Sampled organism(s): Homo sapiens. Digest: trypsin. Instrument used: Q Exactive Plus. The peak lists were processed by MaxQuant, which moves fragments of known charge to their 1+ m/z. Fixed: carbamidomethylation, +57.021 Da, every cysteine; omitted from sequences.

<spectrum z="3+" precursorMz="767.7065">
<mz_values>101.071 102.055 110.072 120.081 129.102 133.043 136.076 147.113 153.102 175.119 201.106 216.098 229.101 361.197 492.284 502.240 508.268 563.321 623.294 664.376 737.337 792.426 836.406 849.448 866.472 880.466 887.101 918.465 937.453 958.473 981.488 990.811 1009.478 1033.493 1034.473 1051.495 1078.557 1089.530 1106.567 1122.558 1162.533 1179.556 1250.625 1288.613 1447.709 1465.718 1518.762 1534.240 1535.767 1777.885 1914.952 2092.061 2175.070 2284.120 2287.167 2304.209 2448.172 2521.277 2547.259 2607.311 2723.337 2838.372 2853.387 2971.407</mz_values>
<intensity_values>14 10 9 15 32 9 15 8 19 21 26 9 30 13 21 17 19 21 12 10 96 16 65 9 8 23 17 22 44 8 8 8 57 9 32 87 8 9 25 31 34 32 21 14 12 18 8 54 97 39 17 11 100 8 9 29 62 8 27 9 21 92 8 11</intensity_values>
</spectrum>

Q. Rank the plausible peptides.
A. KSYIATQGCLQNTVNDFWR, 0.99

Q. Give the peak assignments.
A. Q immonium = 101.07, F immonium = 120.08, C(cam) immonium = 133.04, Y immonium = 136.08, y1 = 175.12, int(NT) = 216.10, y2 = 361.20, b4 = 492.28, y3 = 508.27, b5 = 563.32, y4 = 623.29, y5 = 737.34, b7 = 792.43, y6 = 836.41, b8 = 849.45, y7 = 937.45, a9 = 981.49, b9 = 1009.48, y8-18 = 1033.49, y8-17 = 1034.47, y8 = 1051.50, b10 = 1122.56, y9-17 = 1162.53, y9 = 1179.56, b11 = 1250.63, b13-18 = 1447.71, b13 = 1465.72

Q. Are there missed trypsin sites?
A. The missed-cleavage count is 1, with no cut after K1.

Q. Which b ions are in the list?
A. b4, b5, b7, b8, b9, b10, b11 and b13.

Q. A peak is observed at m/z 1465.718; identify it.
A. What appears at m/z 1465.718 is b13, namely the first 13 residues (KSYIATQGCLQNT), charge 1+.